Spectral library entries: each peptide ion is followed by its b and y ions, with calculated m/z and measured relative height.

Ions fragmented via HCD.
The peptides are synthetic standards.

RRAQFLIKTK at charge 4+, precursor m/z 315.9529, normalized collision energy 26
147.113 16 y1
157.108 2 b2(2+)
188.631 3 y3(2+)
248.160 34 y2
256.656 56 b4(2+)
330.190 100 b5(2+)
372.233 5 b9(3+)
376.255 31 y3
384.247 3 b3
386.732 100 b6(2+)
443.275 16 b7(2+)
489.340 16 y4
507.322 8 b8(2+)
512.305 5 b4
659.374 5 b5
772.458 5 b6

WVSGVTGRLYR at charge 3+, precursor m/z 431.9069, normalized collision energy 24
175.119 1 y1
286.155 4 b2
383.222 1 y6(2+)
461.267 8 y8(2+)
504.783 100 y9(2+)
554.317 40 y10(2+)

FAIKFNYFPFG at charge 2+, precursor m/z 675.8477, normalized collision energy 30
219.113 8 b2
223.108 16 y2
320.160 100 y3
332.197 2 b3
442.737 3 b7(2+)
460.292 2 b4
467.229 6 y4
516.271 1 b8(2+)
564.797 1 b9(2+)
607.360 3 b5
721.403 5 b6
884.466 23 b7
1019.499 2 y8
1031.535 25 b8
1132.583 1 y9

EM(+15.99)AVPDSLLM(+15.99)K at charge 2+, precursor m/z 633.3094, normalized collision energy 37
147.113 11 y1
277.085 76 b2
294.148 62 y2
348.122 76 b3
407.232 35 y3
410.218 14 y7(2+)
447.191 5 b4
520.316 8 y4
607.348 32 y5
722.375 11 y6
819.428 100 y7
918.496 5 y8
989.534 5 y9